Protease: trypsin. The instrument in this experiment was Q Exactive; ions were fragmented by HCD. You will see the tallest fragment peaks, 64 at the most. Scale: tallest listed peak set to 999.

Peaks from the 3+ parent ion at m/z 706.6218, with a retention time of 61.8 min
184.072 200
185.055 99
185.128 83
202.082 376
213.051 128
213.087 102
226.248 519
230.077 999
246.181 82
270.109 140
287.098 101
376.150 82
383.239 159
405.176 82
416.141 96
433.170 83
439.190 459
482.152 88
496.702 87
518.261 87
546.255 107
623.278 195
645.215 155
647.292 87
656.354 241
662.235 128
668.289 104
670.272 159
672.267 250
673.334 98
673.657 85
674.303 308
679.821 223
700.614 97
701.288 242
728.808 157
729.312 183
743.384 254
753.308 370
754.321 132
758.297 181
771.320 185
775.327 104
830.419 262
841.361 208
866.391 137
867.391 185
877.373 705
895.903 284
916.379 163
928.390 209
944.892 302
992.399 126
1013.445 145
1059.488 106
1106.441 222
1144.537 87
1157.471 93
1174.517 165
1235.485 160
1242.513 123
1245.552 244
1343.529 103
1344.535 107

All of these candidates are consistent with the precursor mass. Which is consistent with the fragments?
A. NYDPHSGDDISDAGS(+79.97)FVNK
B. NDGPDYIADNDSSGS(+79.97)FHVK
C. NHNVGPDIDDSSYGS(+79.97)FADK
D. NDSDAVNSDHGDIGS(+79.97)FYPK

B, sequence NDGPDYIADNDSSGS(+79.97)FHVK. Matched b and y fragment ions: 2 for A, 15 for B, 0 for C and 2 for D.

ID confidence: strong, 95%
Assigned peaks: {"185.128": "internal IA", "202.082": "a_2+", "213.051": "b_2-NH3+", "213.087": "internal PD", "230.077": "b_2+", "246.181": "y_2+", "270.109": "internal DGP", "287.098": "b_3+", "376.150": "internal PDY", "383.239": "y_3+", "416.141": "internal ADND", "433.170": "internal GPDY", "482.152": "b_5-NH3+", "623.278": "y_12-H3PO4++", "645.215": "b_6-NH3+", "656.354": "y_6-H3PO4+", "662.235": "b_6+", "672.267": "y_12++", "679.821": "y_13-H3PO4++", "700.614": "precursor-H2O+++", "728.808": "y_13++", "729.312": "y_13++ iso1", "743.384": "y_7-H3PO4+", "754.321": "y_6+", "758.297": "b_7-NH3+", "775.327": "b_7+", "830.419": "y_8-H3PO4+", "841.361": "y_7+", "867.391": "y_16-H3PO4++", "895.903": "y_17-H3PO4++", "916.379": "y_16++", "928.390": "y_8+", "944.892": "y_17++", "1059.488": "y_10-H3PO4+", "1157.471": "y_10+", "1174.517": "y_11-H3PO4+", "1245.552": "y_12-H3PO4+", "1343.529": "y_12+", "1344.535": "y_12+ iso1"}